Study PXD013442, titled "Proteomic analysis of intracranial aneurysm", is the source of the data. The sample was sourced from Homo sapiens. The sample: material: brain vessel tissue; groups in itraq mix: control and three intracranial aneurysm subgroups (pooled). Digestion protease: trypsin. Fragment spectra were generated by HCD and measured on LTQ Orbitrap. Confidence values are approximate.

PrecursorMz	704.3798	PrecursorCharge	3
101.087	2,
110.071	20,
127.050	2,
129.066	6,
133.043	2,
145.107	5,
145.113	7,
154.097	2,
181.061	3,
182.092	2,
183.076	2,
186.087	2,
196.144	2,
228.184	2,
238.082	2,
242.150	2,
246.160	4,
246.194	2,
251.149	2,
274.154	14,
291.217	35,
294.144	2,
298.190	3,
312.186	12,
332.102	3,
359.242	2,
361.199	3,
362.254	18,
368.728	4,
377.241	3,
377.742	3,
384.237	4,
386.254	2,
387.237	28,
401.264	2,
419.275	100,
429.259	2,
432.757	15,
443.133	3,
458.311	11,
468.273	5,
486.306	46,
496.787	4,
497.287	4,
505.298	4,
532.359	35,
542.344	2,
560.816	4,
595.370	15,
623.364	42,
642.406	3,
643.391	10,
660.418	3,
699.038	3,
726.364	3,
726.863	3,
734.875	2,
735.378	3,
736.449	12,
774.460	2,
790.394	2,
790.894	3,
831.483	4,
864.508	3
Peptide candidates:
1. (itraq4)-EIVHIQAGQC(cam)GNQIGAK(itraq4)	0.50
2. (itraq4)-EIVHLQAGQC(cam)GNQIGAK(itraq4)	0.50
Leucine and isoleucine cannot be told apart here.
Fragment assignments (first sequence): 110.07: immonium H | 129.07: int(AG) | 133.04: immonium C(cam) | 186.09: int(GQ) | 242.15: int(IQ) | 246.16: a1+ | 251.15: int(HI) | 274.15: b1+ | 291.22: y1+ | 312.19: b4++ | 332.10: int(C(cam)GN) | 359.24: a2+ | 362.25: y2+ | 368.73: b5++ | 387.24: b2+ | 401.26: y3-H2O+ | 419.28: y3+ | 432.76: b6++ | 458.31: a3+ | 468.27: b7++ | 486.31: b3+ | 496.79: b8++ | 497.29: b8++ iso1 | 532.36: y4+ | 560.82: b9++ | 595.37: a4+ | 623.36: b4+ | 643.39: y5-NH3+ | 660.42: y5+ | 726.36: b12++ | 726.86: b12++ iso1 | 736.45: b5+ | 774.46: y6+ | 790.39: b13++ | 790.89: b13++ iso1 | 831.48: y7+ | 864.51: b6+